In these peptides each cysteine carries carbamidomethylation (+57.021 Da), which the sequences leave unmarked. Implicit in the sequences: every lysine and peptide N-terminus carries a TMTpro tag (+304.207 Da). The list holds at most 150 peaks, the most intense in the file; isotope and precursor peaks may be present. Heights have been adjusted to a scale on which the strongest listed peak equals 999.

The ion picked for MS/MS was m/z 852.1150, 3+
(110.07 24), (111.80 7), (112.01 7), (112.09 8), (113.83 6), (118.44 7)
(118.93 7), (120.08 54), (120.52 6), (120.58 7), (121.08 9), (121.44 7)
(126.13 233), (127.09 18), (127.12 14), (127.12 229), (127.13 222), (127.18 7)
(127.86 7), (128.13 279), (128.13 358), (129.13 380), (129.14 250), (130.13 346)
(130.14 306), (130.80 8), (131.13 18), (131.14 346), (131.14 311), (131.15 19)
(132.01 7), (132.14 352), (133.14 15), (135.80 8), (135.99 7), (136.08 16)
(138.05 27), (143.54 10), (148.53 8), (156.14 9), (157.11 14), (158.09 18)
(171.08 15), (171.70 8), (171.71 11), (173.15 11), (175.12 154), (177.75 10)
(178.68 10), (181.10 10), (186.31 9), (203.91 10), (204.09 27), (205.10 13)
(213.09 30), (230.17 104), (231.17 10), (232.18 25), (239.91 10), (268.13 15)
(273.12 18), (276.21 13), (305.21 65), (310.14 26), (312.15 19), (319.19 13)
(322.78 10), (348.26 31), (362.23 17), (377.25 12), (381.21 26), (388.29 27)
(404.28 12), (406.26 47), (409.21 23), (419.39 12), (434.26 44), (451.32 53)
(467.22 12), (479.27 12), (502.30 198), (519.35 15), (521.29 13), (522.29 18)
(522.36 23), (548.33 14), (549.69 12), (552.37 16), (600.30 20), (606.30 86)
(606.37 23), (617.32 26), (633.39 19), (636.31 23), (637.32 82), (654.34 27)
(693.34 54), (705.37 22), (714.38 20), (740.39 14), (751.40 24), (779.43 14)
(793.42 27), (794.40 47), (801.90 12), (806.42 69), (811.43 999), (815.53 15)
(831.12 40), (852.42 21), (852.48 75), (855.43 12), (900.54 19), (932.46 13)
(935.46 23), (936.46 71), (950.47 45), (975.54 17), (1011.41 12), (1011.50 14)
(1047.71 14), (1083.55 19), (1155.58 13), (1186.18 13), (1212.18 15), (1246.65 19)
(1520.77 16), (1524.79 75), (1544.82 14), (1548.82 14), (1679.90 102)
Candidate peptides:
1. EGDVTSGM(+15.99)VKDPPDVLDR 0.99
Modified residues: oxidation on M8 | Elemental formula: C96[13C]14H182N24[15N]4O38S | Theoretical neutral mass: 2553.3242 Da | Precursor mass error: -0.4 ppm | Bond coverage: 10 of 17 | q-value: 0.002 | From protein: Zinc finger RNA-binding protein (Zfr, O88532) | Position in protein: 879-896 | Precursor neutral mass: 2553.323 Da | Order taken from the database: G2-D3, S6-G7, M8-D11, V15-D17
Annotation: y1 175.12, y4 502.30, y5 617.32, y6 714.38, y7 811.43, b1 434.26, b3 606.30, b4 705.37, b5 806.42, b7 950.47, y1-H2O 157.11, y1-NH3 158.09, y2-NH3 273.12, y5-NH3 600.30, y7-H2O 793.42, y7-NH3 794.40, b7-H2O 932.46, b11-CH4SO 1679.90, a1 406.26, int(DP) 213.09, int(DPP) 310.14, int(PDV) 312.15, int(PPDV) 409.21, int(PPDVL) 522.29, int(KD) 548.33, int(PPDVLD) 637.32, imm R-NH3 112.09, tag ion 305.21, tag reporter 126.13, tag reporter 127.12, tag reporter 127.12, tag reporter 127.13, tag reporter 128.13, tag reporter 128.13, tag reporter 129.13, tag reporter 129.14, tag reporter 130.13, tag reporter 130.14, tag reporter 131.13, tag reporter 131.14, tag reporter 131.14, tag reporter 131.15, tag reporter 132.14, tag reporter 133.14

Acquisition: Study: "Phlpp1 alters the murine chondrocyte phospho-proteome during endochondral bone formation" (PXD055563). The sample derives from Mus musculus. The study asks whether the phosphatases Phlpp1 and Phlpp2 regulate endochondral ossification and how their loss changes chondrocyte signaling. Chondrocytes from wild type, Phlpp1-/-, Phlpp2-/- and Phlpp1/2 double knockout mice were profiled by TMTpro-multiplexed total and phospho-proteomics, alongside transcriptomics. Conditions of this sample: material: chondrocytes; extract: total protein (unenriched); fraction: 03. The protease here was trypsin. Measured on Orbitrap Fusion Lumos.